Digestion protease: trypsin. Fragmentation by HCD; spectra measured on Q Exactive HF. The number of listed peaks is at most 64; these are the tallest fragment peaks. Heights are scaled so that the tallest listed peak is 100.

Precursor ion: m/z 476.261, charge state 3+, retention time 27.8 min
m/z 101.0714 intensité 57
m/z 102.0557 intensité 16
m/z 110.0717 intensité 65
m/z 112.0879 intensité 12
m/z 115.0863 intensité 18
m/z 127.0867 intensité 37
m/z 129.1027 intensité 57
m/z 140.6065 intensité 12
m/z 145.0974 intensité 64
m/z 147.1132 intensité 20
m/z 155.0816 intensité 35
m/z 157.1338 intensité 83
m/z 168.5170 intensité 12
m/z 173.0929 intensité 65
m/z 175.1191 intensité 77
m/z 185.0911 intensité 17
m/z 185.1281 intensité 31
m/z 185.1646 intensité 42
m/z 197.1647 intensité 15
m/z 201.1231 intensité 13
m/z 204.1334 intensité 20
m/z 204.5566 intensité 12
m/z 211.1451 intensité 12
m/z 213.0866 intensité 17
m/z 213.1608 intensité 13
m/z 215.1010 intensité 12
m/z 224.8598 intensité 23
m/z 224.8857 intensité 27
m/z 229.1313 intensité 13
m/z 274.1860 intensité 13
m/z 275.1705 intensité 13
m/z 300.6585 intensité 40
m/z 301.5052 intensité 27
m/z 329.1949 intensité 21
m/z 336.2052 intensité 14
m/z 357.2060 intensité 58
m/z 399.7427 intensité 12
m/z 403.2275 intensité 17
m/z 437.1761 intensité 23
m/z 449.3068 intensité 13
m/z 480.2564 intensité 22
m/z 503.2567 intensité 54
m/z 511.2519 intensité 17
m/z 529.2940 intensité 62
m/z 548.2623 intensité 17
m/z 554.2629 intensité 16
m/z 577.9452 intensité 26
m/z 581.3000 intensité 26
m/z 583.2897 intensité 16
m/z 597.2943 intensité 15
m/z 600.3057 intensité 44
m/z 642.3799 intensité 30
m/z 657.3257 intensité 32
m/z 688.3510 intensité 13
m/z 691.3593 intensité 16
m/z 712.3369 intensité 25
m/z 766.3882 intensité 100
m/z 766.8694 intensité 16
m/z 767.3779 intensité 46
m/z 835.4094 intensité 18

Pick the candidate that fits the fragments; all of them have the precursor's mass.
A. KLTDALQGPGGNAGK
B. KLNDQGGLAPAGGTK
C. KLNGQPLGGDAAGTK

A: KLTDALQGPGGNAGK.

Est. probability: 99%
Marked peaks: 529.2940: b5, 101.0714: Imm-Q, 129.1027: y1-18, 503.2567: y6, 600.3057: y7, 300.6585: y7(2+), 657.3257: y8, 642.3799: b6, 204.1334: y2, 147.1132: y1, 583.2897: y7-17, 275.1705: y3